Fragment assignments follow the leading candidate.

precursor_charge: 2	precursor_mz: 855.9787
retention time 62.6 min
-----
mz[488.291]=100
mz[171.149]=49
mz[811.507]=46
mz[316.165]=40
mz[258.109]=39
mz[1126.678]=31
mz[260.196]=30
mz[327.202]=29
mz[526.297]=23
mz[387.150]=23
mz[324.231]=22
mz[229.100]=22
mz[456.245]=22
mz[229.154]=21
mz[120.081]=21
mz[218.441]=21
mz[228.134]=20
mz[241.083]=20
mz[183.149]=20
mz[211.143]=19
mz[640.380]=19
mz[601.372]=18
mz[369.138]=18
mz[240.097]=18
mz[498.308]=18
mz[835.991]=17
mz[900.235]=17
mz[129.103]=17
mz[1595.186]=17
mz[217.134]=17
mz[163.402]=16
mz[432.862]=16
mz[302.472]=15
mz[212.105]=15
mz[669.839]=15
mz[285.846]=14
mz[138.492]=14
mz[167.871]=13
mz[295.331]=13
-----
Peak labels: 260.196 y2+, 488.291 y4+, 601.372 y5+, 811.507 y7+, 327.202 b3+, 456.245 b4+, 129.103 y1-H2O+, 171.149 a2+, 316.165 PFA internal, 369.138 QEE-H2O internal, 387.150 QEE internal, 120.081 immonium F
Interpretation: VVQEEPFAPILPMLK
Confidence: very strong
Modified residues: none; Mass error: +0.1 ppm; Share of listed intensity explained: 45%; Bond coverage: 6 of 14; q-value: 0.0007; Residues whose order the peaks leave open: V1-Q3, E5-A8, P9-I10, P12-M13, L14-K15

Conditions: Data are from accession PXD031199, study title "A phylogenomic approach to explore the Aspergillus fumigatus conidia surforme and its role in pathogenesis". Experimental condition: material: conidial surface peptides (trypsin shaving); medium: potato dextrose agar. enzyme=trypsin. Mass spectrometer: Q Exactive HF.